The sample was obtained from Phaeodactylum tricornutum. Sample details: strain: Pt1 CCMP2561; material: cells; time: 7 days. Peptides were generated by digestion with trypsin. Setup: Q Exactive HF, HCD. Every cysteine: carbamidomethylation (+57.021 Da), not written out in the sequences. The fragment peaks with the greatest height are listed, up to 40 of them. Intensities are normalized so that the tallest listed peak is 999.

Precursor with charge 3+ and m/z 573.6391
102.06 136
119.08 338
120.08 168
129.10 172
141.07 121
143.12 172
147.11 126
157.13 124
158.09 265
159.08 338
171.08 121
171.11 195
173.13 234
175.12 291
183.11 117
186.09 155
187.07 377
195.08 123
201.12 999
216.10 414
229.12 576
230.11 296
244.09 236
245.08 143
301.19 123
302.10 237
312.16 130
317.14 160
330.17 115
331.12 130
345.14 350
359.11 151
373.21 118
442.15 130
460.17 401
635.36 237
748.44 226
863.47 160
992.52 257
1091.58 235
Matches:
1. TQEVAVVEDLGQFKR 99%
Elemental formula: C75H123N21O25
Calculated mass: 1717.8999 Da
Precursor error: -2.6 ppm
Backbone bonds with an ion: 7 of 14
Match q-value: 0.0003
From protein: Band 7 domain-containing protein (PTTT1_LOCUS55582, A0A8J9XDT1)
Precursor neutral mass: 1717.895 Da
Fragment ions:
230.11 → b2+
175.12 → y1+
158.09 → y1-NH3+
992.52 → y8+
635.36 → y5+
1091.58 → y9+
748.44 → y6+
120.08 → imm(F)
863.47 → y7+
102.06 → imm(E)